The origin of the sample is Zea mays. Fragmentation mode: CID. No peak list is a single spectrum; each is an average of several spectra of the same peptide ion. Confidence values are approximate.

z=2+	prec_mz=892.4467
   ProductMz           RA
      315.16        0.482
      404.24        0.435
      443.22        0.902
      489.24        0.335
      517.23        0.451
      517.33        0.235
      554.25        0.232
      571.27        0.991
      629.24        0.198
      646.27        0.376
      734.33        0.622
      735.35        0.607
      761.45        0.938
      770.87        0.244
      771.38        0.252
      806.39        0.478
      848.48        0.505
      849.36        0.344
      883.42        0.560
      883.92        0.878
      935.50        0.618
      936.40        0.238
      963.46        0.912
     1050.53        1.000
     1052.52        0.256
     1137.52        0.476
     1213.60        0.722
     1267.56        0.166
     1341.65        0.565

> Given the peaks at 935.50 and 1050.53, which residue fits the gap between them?
The step is 115.03; aspartate (D) has residue mass 115.03 and matches it.

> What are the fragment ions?
- b4, 315.16
- y4, 404.24
- b5, 443.22
- y5, 517.33
- b6-17, 554.25
- b6, 571.27
- b7, 734.33
- y13^2+, 735.35
- y7, 761.45
- y14^2+, 770.87
- y14^2+ isotope, 771.38
- y15^2+, 806.39
- y8, 848.48
- b8, 849.36
- precursor-18^2+, 883.42
- precursor-17^2+, 883.92
- y9, 935.50
- b9, 936.40
- y10, 1050.53
- y11, 1213.60
- b12, 1267.56
- y12, 1341.65

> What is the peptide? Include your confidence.
#1 ATAAQQYDSSPFLSGLK	99%

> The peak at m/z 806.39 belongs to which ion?
The m/z 806.39 peak is y15^2+, meaning the last 15 residues (AAQQYDSSPFLSGLK), charge 2+.

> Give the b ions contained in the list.
b4, b5, b6, b7, b8, b9 and b12.

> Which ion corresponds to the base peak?
The peak at m/z 1050.53 is y10: the last 10 residues (DSSPFLSGLK), charge 1+.

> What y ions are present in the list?
y4, y5, y7, y8, y9, y10, y11, y12, y13, y14 and y15.